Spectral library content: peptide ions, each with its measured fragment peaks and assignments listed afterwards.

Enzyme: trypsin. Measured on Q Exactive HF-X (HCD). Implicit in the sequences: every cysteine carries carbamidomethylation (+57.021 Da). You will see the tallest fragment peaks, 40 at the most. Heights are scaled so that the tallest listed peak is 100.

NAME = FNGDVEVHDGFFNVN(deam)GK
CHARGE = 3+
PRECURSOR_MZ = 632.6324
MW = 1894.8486
• 103.056|3
• 110.073|5 = immonium H
• 120.083|100 = immonium F
• 129.104|23 = y1-H2O
• 147.115|4 = y1
• 165.105|4
• 185.167|25
• 200.142|4
• 204.137|20 = y2
• 213.163|7
• 217.100|12
• 229.121|4 = VE internal
• 234.127|4 = a2
• 245.095|8 = b2-NH3
• 262.122|10 = b2
• 300.933|3
• 319.166|19 = y3
• 345.159|3
• 401.171|4 = GDVE internal
• 416.267|5
• 417.147|4 = b4-NH3
• 418.235|3 = y4
• 531.295|6
• 532.283|4 = y5
• 568.268|8 = y10(2+)
• 617.802|4 = y11(2+)
• 644.381|5
• 649.369|4
• 731.862|7 = y13(2+)
• 773.425|7
• 817.887|9 = y15(2+)
• 841.969|8
• 842.471|9
• 866.394|4
• 874.908|5 = y16(2+)
• 883.439|4 = y8
• 998.469|6 = y9
• 1030.569|3
• 1135.533|7 = y10
• 1297.733|10
$$$$
Match probability: 99%

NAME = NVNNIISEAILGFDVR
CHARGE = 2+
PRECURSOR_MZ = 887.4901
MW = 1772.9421
• 120.082|18 = immonium F
• 175.122|17 = y1
• 186.126|43 = a2
• 199.184|21 = II-CO internal
• 214.121|37 = b2
• 227.178|17 = II internal
• 228.137|9 = NI internal
• 229.097|26 = NN internal
• 261.127|14
• 274.190|49 = y2
• 300.919|41
• 300.962|21
• 328.167|11 = b3
• 342.183|25 = NNI internal
• 378.133|13
• 389.219|17 = y3
• 419.640|12
• 419.697|14
• 425.185|13 = b4-NH3
• 442.210|44 = b4
• 510.276|14
• 527.300|12 = a5
• 538.269|22 = b5-NH3
• 555.294|59 = b5
• 593.315|45 = y5
• 651.352|11 = b6-NH3
• 668.384|10 = b6
• 706.401|45 = y6
• 819.484|24 = y7
• 820.475|10
• 890.518|30 = y8
• 933.485|23
• 1019.568|23 = y9
• 1106.592|82 = y10
• 1178.561|9
• 1219.686|100 = y11
• 1332.769|18 = y12
• 1490.759|10
• 1491.743|15
• 1560.837|10 = y14
$$$$
Match probability: 99%

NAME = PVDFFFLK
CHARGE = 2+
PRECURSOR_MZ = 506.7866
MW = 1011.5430
• 120.083|27 = immonium F
• 129.104|19 = y1-H2O
• 130.088|17 = y1-NH3
• 147.115|26 = y1
• 169.136|100 = a2
• 169.153|3
• 183.151|6
• 185.167|4
• 197.131|22 = b2
• 200.203|41
• 218.214|18
• 233.169|3
• 260.200|16 = y2
• 263.106|11 = DF internal
• 291.138|7
• 295.147|9 = FF internal
• 300.936|16
• 312.160|19 = b3
• 362.176|5 = VDF internal
• 407.271|15 = y3
• 410.177|33 = DFF internal
• 419.168|4
• 431.234|3 = a4
• 442.219|5 = FFF internal
• 459.229|7 = b4
• 476.277|3
• 488.285|6
• 488.322|6
• 554.340|8 = y4
• 557.246|14 = DFFF internal
• 578.306|3 = a5
• 606.299|8 = b5
• 642.334|3
• 701.409|14 = y5
• 722.395|4
• 725.374|4 = a6
• 753.372|5 = b6
• 801.485|3
• 816.439|56 = y6
• 915.509|32 = y7
$$$$
Match probability: 99%